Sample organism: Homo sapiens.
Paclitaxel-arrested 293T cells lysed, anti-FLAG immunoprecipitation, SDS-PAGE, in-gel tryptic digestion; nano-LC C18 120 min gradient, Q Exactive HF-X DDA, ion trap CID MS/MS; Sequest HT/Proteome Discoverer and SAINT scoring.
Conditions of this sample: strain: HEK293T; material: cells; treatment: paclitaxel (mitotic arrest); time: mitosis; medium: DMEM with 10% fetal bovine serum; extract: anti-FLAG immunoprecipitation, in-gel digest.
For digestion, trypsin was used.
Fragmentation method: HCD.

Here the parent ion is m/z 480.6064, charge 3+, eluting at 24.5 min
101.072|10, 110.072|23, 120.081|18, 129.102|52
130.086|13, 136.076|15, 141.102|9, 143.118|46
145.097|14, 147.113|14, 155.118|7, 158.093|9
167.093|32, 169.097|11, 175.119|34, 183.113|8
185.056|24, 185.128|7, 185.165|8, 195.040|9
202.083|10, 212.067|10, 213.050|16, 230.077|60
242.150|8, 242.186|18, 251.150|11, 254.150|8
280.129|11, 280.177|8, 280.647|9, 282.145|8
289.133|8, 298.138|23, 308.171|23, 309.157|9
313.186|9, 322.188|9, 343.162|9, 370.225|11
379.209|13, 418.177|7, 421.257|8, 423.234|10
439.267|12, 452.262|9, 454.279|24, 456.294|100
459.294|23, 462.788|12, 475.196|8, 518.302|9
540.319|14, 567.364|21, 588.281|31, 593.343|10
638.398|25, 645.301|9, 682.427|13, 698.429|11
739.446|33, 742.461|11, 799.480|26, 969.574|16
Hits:
- C(+57.02)KELGITALH(+57.02)IK (prob. 0.75)
Precursor neutral mass: 1438.797 Da
Fragment assignments:
ion	m/z
H immonium	110.072
y1-H2O	129.102
y1-NH3	130.086
y1	147.113
y2-H2O	242.186
b2	289.133
y6²⁺	370.225
b3	418.177
y3	454.279
y4	567.364
b5	588.281
y5	638.398
y6	739.446